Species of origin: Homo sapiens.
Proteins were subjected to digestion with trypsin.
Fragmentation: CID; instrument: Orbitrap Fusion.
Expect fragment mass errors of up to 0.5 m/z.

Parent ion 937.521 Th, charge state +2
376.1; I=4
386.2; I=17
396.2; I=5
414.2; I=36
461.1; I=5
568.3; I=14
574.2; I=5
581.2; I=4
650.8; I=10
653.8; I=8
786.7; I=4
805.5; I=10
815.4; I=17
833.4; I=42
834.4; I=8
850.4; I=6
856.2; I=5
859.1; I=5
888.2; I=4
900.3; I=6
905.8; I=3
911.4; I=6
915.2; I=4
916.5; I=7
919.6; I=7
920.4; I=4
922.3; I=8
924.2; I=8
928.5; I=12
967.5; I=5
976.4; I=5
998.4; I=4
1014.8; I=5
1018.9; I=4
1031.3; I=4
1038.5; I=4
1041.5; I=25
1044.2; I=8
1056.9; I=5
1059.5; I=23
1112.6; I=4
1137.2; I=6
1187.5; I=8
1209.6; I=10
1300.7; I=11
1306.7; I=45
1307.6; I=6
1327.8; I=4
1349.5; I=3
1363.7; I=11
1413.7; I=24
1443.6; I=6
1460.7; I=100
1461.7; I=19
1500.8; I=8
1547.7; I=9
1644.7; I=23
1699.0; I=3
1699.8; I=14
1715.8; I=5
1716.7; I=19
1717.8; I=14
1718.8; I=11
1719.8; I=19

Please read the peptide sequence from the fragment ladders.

Since the precursor at m/z 937.521 has charge 2+, its neutral mass is 1873.027 Da.

From the C-terminus, the y series, with water plus one proton (19.018) as its origin:
y 461.1: +442.1 = a gap, left open
y 574.2: +113.1 = L/I
y 1041.5: +467.3 = a gap, left open
y 1112.6: +71.1 = A
y 1209.6: +97.0 = P
y 1306.7: +97.1 = P
y 1363.7: +57.0 = G
y 1460.7: +97.0 = P
y 1547.7: +87.0 = S
Last y -> MH+ (whole peptide): 326.3 = P with the terminal +229.16

In the b series, reading runs from the N-terminus and begins at a proton (1.007):
b2 414.2: +413.2 = a gap that may be A + L/I, or P + S, after taking off the terminal +229.16 (this step gives no order)
b4 568.3: +154.1 = a gap that may be G + P (this step gives no order)
b 833.4: +265.1 = a gap that may be H + Q (this step gives no order)
b 1059.5: +226.1 = a gap that may be E + P, or L/I + L/I (this step gives no order)
b 1187.5: +128.0 = Q
b 1300.7: +113.2 = L/I
b 1413.7: +113.0 = L/I
b 1500.8: +87.1 = S
b 1699.8: +199.0 = a gap that may be A + Q (this step gives no order)
Last b ion to whole peptide (MH+, less water): 156.2 = R

That gives [TMT6plex]-PSPGPPA[gap 226.1]QLLS[gap 199.0]R; these steps do not settle the rest. Each L may be isoleucine.

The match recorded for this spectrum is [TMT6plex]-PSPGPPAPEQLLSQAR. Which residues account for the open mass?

226.1 Da is PE, whose residues add up to 226.095.
199.0 Da is QA, whose residues add up to 199.096.
Whole peptide: calculated 1873.026 Da, measured 1873.027.

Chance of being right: 99%
Ion assignments: {"y(4)": 461.1, "y(5)": 574.2, "y(9)": 1041.5, "y(10)": 1112.6, "y(11)": 1209.6, "y(12)": 1306.7, "y(12)++": 653.8, "y(13)": 1363.7, "y(14)": 1460.7, "y(15)": 1547.7, "b(2)": 414.2, "b(4)": 568.3, "b(7)": 833.4, "b(9)": 1059.5, "b(10)": 1187.5, "b(11)": 1300.7, "b(12)": 1413.7, "b(13)": 1500.8, "b(15)": 1699.8, "y(14)-NH3": 1443.6, "b(2)-H2O": 396.2, "a(2)": 386.2, "a(7)": 805.5, "y(7) or b(7)-H2O": 815.4, "parent-H2O++": 928.5, "b(7) M+1": 834.4, "y(12) M+1": 1307.6, "y(14) M+1": 1461.7}